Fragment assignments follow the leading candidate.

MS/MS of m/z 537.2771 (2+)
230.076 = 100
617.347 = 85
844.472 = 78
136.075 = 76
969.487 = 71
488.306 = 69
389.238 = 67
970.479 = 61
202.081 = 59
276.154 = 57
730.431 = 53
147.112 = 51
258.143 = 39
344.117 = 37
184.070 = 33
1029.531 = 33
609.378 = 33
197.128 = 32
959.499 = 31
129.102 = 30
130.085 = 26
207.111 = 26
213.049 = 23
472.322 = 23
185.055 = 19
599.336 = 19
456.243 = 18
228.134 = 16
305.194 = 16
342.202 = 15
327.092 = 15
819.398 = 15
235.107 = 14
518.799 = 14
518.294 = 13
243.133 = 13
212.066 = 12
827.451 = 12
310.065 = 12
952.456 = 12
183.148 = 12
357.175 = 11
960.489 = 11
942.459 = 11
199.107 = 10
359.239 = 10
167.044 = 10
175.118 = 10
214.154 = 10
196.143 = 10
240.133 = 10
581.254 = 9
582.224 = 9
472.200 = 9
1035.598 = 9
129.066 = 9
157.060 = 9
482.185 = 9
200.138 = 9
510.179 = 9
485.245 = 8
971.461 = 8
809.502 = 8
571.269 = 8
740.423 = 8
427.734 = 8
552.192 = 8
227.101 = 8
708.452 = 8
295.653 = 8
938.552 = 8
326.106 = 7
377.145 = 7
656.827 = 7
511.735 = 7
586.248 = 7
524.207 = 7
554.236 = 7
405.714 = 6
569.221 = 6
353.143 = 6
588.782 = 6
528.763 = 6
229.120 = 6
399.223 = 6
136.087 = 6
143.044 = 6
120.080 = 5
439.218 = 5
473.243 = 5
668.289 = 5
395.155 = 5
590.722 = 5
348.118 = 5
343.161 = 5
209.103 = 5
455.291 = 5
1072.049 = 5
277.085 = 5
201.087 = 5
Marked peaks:
m/z 129.102: y1-18
m/z 130.085: y1-17
m/z 147.112: y1
m/z 200.138: internal NL-28
m/z 202.081: a2
m/z 212.066: b2-18
m/z 213.049: b2-17
m/z 228.134: internal NL
m/z 230.076: b2
m/z 243.133: internal LE
m/z 258.143: y2-18
m/z 276.154: y2
m/z 326.106: b3-18
m/z 327.092: b3-17
m/z 342.202: internal LEV
m/z 343.161: internal DNL
m/z 344.117: b3
m/z 357.175: internal NLE
m/z 389.238: y3
m/z 456.243: internal NLEV
m/z 472.200: internal DNLE
m/z 488.306: y4
m/z 528.763: precursor-17^2
m/z 569.221: b5-17
m/z 586.248: b5
m/z 599.336: y5-18
m/z 617.347: y5
m/z 668.289: b6-17
m/z 730.431: y6
m/z 827.451: y7-17
m/z 844.472: y7
m/z 959.499: y8
Ranking:
1. NDNLEVIEK	0.99
Precursor error: -0.4 ppm; Intensity explained: 53%; Backbone bonds with an ion: 8 of 8; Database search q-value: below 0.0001; Protein match: Isoleucine--tRNA ligase, cytoplasmic (iars-1, Q21926); Observed mass: 1072.540 Da

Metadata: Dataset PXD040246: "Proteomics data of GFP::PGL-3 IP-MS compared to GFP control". Sample species: Caenorhabditis elegans. Experimental condition: material: embryos; treatment: heat stress (26 °C); extract: GFP-Trap immunoprecipitation. Cleaved with trypsin. Setup: Orbitrap Exploris 480, HCD.